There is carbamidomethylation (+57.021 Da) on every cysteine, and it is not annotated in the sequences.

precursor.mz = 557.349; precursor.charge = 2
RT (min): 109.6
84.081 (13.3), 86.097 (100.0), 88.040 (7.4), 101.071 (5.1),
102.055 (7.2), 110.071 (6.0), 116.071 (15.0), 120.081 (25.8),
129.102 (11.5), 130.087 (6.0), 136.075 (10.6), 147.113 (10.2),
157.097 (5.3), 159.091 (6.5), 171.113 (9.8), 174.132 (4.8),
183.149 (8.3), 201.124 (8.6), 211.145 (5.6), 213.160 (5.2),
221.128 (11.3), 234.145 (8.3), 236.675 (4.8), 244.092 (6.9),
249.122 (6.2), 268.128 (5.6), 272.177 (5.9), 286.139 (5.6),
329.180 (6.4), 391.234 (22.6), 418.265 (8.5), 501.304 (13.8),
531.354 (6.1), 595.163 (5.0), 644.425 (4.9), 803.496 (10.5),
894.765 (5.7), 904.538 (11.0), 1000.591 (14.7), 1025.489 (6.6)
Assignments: 84.081: immonium K-NH3, 86.097: immonium L/I, 88.040: immonium D, 129.102: y1-H2O+, 130.087: y1-NH3+, 147.113: y1+, 171.113: b2+, 201.124: internal IS, 234.145: y2+, 244.092: internal GDA, 268.128: b3-H2O+, 286.139: b3+, 418.265: y4+, 531.354: y5+, 644.425: y6+, 1000.591: y10+
Top hit: IGDALLLAISK (prob. 0.99)
Modifications: none
Formula: C51H92N12O15
Theoretical neutral mass: 1112.6805 Da
Share of listed intensity explained: 51%
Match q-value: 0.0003
Neutral mass: 1112.683 Da

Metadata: Origin (species): Rattus norvegicus. Enzyme used for proteolysis: trypsin. Which instrument? Q Exactive.